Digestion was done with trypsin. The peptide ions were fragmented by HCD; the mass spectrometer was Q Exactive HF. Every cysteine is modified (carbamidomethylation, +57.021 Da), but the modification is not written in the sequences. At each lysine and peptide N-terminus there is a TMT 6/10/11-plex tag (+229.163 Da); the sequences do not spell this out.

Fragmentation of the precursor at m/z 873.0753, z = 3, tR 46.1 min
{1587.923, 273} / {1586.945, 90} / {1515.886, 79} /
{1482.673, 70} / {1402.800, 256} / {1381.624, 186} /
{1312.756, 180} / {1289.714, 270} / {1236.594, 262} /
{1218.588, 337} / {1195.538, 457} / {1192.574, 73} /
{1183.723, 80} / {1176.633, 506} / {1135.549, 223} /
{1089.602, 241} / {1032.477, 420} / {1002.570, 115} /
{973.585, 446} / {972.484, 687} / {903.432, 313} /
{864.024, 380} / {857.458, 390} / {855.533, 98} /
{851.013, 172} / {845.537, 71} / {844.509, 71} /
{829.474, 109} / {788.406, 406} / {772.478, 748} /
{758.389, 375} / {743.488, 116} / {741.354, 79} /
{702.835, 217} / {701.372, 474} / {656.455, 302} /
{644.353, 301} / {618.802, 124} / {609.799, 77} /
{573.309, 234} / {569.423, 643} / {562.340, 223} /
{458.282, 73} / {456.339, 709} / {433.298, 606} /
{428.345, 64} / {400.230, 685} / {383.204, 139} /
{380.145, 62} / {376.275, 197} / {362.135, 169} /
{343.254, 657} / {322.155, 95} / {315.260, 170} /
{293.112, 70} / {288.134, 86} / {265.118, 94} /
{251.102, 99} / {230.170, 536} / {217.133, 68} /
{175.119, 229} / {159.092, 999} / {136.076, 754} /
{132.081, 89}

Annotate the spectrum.
y1 +R: 175.119
y3 +PQ: 400.230
y5 +PF: 644.353
y7 +SG: 788.406
y8 +D: 903.432
y9 +E: 1032.477
y10 +Y: 1195.538
y11 +W: 1381.624
y12 +T: 1482.673
b2 +VE: 458.282
b3 +D: 573.309
b4 +Q: 701.372
b5 +G: 758.389
b6 +V: 857.458
b7 +D: 972.484
b8 +Y: 1135.549
b9 +T: 1236.594
y3-NH3: 383.204
b9-H2O: 1218.588
internal YT: 265.118
internal TW: 288.134
internal YE: 293.112
internal DYT-H2O: 362.135
internal DYT: 380.145
imm Y: 136.076
imm W: 159.092
cleaved tag: 230.170

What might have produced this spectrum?
* VEDQGVDYTWYEDSGPFPQR, high